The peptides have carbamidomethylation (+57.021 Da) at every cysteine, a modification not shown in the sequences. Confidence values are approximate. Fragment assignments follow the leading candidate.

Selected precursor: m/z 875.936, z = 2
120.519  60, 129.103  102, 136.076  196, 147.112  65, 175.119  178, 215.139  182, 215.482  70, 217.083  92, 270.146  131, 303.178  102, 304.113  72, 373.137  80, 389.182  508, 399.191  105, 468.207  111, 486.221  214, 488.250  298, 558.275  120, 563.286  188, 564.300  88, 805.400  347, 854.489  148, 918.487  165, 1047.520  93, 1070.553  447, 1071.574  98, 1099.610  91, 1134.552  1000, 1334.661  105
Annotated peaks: {"y1": 175.119, "y2": 303.178, "y6": 805.400, "y7": 918.487, "y8": 1047.520, "y9": 1134.552, "y11": 1334.661, "y7-CH4SO": 854.489, "y9-CH4SO": 1070.553, "b3-H2O": 270.146, "b4-H2O": 399.191, "b5-H2O": 486.221, "SE internal": 217.083, "SSE internal": 304.113}
Top hit: LSSESISELNQLM[Oxidation]QR - very high
Modifications: oxidation on M13; Elemental formula: C71H123N21O28S; Monoisotopic mass: 1749.8567 Da; Share of listed intensity explained: 59%; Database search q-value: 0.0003; Stretches of unproven order: L1-E4, S5-I6, N10-M13

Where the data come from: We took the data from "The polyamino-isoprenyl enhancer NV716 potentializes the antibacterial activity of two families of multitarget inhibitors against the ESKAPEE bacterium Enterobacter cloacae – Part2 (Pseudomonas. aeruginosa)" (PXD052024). Sample organism: Pseudomonas aeruginosa BWHPSA046. Conditions of this sample: strain: PAO1; material: total cell lysate; extract: streptavidin enrichment of desthiobiotin-clicked proteins. Proteins were digested with trypsin. The instrument in this experiment was Q Exactive Plus. Fragment peaks have been charge-reduced to 1+ wherever their charge could be determined.